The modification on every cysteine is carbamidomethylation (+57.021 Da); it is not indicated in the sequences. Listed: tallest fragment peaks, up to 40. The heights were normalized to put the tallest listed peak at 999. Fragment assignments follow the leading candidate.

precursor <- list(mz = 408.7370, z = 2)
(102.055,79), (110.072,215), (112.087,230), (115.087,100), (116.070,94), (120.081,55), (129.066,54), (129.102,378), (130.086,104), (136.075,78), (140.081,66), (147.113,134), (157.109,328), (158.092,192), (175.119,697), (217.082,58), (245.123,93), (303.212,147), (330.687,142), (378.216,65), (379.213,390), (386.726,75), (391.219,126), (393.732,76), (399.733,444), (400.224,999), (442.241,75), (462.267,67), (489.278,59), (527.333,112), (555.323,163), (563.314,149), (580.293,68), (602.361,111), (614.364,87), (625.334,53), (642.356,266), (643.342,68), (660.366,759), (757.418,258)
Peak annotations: 175.119 = y1+ +R, 462.267 = y4+ +SLS, 563.314 = y5+ +T, 660.366 = y6+ +P, 330.687 = y6++, 442.241 = b4+, 555.323 = b5+ +L, 642.356 = b6+ +S, 157.109 = y1-H2O+, 158.092 = y1-NH3+, 245.123 = y2-NH3+, 643.342 = y6-NH3+, 625.334 = b6-NH3+, 527.333 = a5+, 614.364 = a6+, 399.733 = precursor-H2O++, 400.224 = precursor-NH3++, 112.087 = immonium R-NH3
Best match: RPTSLSR
Confidence: confident
Molecular formula: C33H61N13O11; Matched intensity: 64%; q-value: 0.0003

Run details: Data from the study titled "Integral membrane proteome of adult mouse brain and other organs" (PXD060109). Biological source: Mus musculus. Sample conditions: genotype: wild type; material: spleen; extract: integral membrane fraction (carbonate-extracted); time: adult. The protease used was trypsin.